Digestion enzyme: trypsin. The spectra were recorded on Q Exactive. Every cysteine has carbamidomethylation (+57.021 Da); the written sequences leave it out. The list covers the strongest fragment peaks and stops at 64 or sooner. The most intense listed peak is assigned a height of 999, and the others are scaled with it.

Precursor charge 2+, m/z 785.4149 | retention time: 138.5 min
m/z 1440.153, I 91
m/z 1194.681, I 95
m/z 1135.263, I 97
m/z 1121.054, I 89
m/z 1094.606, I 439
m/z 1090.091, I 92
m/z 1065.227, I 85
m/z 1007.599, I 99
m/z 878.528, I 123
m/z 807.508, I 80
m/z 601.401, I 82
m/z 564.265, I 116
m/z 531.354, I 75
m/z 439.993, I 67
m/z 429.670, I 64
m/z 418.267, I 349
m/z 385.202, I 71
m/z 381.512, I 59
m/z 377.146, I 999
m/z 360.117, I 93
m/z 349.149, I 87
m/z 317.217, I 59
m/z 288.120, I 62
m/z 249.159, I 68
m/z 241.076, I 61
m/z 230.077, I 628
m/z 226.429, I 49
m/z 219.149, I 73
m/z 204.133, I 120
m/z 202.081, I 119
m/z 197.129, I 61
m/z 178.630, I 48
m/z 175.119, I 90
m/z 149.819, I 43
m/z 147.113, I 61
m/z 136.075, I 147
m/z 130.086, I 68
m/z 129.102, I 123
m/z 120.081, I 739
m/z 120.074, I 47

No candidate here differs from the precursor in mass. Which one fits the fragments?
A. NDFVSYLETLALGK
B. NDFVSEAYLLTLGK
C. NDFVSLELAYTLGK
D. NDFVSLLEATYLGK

The peptide is NDFVSEAYLLTLGK (B).

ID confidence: 0.99
Interpreted peaks:
- b3, 377.146
- imm. F, 120.081
- b2, 230.077
- y10, 1094.606
- y4, 418.267
- imm. Y, 136.075
- y1-H2O, 129.102
- y8, 878.528
- y2, 204.133
- a2, 202.081
- b3-NH3, 360.117
- a3, 349.149
- y5, 531.354
- y1-NH3, 130.086
- internal SEA, 288.120
- y1, 147.113
- y3, 317.217